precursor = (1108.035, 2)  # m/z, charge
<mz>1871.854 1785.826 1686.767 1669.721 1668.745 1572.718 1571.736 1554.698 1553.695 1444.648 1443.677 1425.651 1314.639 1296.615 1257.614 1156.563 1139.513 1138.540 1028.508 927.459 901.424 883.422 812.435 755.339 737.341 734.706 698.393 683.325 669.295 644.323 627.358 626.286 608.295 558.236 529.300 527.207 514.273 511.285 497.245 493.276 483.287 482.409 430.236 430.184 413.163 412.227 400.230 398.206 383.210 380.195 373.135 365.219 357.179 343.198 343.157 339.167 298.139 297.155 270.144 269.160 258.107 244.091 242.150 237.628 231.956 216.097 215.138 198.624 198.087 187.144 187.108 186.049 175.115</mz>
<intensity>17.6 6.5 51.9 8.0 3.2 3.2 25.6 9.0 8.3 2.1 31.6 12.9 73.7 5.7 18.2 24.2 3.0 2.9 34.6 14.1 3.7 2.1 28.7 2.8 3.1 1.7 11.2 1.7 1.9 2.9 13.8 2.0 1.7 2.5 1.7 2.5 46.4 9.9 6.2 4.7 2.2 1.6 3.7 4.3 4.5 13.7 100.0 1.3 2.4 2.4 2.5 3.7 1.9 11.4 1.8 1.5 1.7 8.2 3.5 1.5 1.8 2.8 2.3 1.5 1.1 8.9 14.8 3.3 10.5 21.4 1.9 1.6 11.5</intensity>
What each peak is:
y3 +PQR 400.230
y4 +N 514.273
y5 +L 627.358
y6 +A 698.393
y7 +N 812.435
y8 +D 927.459
y9 +T 1028.508
y10 +Q 1156.563
y11 +T 1257.614
y12 +G 1314.639
y13 +E 1443.677
y14 +Q 1571.736
y15 +D 1686.767
y16 +V 1785.826
b2 +TI 215.138
b3 +Q 343.198
b5 +SV 529.300
b6 +D 644.323
b8 +QE 901.424
y4-NH3 497.245
y12-H2O 1296.615
y14-NH3 1554.698
y15-H2O 1668.745
y15-NH3 1669.721
b5-H2O 511.285
b8-H2O 883.422
a2 187.144
int SV 187.108
int QS-H2O 198.087
int QS 216.097
int IQ 242.150
int DQ 244.091
int QE 258.107
int DQE 373.135
Suggested sequence: TIQSVDQEGTQTDNALNPQR 99%
PTMs: none; Share of listed intensity explained: 80%; Bond coverage: 16 of 19; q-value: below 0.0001; Precursor neutral mass: 2214.055 Da

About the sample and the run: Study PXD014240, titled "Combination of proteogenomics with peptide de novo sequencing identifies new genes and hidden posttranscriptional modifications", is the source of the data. Taxonomy: Sordaria macrospora. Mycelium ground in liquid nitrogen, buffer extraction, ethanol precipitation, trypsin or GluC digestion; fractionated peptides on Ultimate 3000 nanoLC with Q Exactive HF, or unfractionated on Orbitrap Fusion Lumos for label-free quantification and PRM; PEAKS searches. Recorded for this sample: strain: R19027 (wild type); genotype: wild type; genome: PRJNA391581; material: mycelium; time: 7 days; medium: BMM liquid medium; method: trypsin digestion, pH 8. The protease here was trypsin.